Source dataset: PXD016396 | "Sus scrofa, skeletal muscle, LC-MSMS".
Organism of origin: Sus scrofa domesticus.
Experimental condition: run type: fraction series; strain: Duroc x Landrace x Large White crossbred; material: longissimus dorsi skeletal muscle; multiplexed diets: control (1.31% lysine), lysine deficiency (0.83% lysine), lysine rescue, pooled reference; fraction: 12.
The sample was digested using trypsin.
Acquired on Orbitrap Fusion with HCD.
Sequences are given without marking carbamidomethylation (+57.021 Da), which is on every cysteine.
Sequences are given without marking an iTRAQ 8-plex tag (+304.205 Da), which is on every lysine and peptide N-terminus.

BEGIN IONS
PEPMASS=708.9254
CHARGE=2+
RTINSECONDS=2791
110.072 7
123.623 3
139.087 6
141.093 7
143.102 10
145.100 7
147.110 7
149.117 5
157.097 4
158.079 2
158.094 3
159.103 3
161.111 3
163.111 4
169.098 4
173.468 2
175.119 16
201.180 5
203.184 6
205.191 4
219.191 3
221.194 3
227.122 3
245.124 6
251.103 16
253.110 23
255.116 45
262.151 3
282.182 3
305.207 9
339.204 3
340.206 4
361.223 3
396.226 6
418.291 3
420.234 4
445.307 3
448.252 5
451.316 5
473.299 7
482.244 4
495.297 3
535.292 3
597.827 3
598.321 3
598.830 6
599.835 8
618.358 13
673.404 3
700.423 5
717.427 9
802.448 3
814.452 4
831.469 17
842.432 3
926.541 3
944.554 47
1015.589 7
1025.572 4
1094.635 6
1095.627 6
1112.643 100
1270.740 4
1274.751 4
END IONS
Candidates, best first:
* PAINVGLSVSR, probability 99%
Modified residues: only the fixed ones
Elemental formula: C55[13C]7H109N18[15N]O18
Mass error: -2.9 ppm
Share of listed intensity explained: 29%
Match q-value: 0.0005
Neutral mass: 1415.836 Da
Assignments:
* 158.094 = y(1)-NH3
* 175.119 = y(1)
* 245.124 = y(2)-NH3
* 262.151 = y(2)
* 361.223 = y(3)
* 445.307 = a(2)
* 448.252 = y(4)
* 473.299 = b(2)
* 618.358 = y(6)
* 700.423 = b(4)
* 717.427 = y(7)
* 814.452 = y(8)-NH3
* 831.469 = y(8)
* 926.541 = y(9)-H2O
* 944.554 = y(9)
* 1015.589 = y(10)